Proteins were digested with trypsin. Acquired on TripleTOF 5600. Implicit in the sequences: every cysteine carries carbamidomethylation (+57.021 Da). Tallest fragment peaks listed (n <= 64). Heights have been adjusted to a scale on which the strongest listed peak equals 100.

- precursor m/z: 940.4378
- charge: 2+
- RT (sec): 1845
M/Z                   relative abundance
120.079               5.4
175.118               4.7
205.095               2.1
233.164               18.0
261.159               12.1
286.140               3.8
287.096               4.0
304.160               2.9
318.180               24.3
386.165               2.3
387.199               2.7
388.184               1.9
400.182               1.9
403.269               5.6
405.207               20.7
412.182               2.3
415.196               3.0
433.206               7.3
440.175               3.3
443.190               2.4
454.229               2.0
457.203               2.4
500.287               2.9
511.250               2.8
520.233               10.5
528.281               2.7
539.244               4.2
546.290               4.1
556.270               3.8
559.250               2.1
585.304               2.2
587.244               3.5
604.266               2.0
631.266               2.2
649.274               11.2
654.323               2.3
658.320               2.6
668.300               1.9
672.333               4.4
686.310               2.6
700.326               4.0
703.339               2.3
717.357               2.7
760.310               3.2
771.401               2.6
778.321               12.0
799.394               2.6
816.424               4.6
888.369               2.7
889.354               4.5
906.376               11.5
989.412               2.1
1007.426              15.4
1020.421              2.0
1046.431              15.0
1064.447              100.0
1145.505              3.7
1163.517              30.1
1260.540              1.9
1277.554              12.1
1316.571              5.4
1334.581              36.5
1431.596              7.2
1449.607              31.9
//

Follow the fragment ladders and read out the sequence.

The 2+ precursor at m/z 940.4378 corresponds to a neutral mass of 1878.861 Da.

Start at 19.018 (water plus a proton) and follow the y series from the C-terminus:
y1 175.118: +156.100 = R
y2 304.160: +129.042 = E
y3 405.207: +101.047 = T
y4 520.233: +115.026 = D
y5 649.274: +129.041 = E
y6 778.321: +129.047 = E
y7 906.376: +128.055 = Q
y8 1007.426: +101.050 = T
y9 1064.447: +57.021 = G
y10 1163.517: +99.070 = V
y11 1277.554: +114.037 = N
y12 1334.581: +57.027 = G
y13 1449.607: +115.026 = D
Taking the last y ion from MH+ leaves 430.26 = unidentified residues

Stepping through the b ions from the N-terminus, beginning from a proton (1.007):
b2 261.159: +260.152 = tentatively F + L/I, order unknown
b3 318.180: +57.021 = G
b5 546.290: +228.110 = tentatively D + L/I, or E + V, or M + P, order unknown
b7 717.357: +171.067 = tentatively G + N, order unknown
b8 816.424: +99.067 = V

b 318.180 plus y 1449.607 differs from the neutral mass plus two protons by 113.09 = L/I

These singly charged ions give only part of the sequence: [260.152 Da]GLDGNVGTQEEDTER. L stands for leucine or isoleucine, which have the same mass.

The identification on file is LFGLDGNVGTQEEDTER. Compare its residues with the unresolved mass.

260.152: LF, 260.152 by calculation
Total: 1878.860 Da calculated, 1878.861 Da from the precursor.

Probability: 0.99
Peak identities: F immonium 120.079, y1 175.118, int(FG) 205.095, a2 233.164, b2 261.159, int(GLD) 286.140, int(DGN) 287.096, y2 304.160, b3 318.180, int(DGNV) 386.165, y3-H2O 387.199, y3-NH3 388.184, int(LDGN) 400.182, y3 405.207, int(FGLD) 433.206, y4 520.233, b5-H2O 528.281, b5 546.290, b6-H2O 585.304, y5-H2O 631.266, y5 649.274, b7-NH3 700.326, b7 717.357, y6-H2O 760.310, y6 778.321, b8-NH3 799.394, b8 816.424, y7-H2O 888.369, y7-NH3 889.354, y7 906.376, y8-H2O 989.412, y8 1007.426, y9-H2O 1046.431, y9 1064.447, y10-H2O 1145.505, y10 1163.517, y11-NH3 1260.540, y11 1277.554, y12-H2O 1316.571, y12 1334.581, y13-H2O 1431.596, y13 1449.607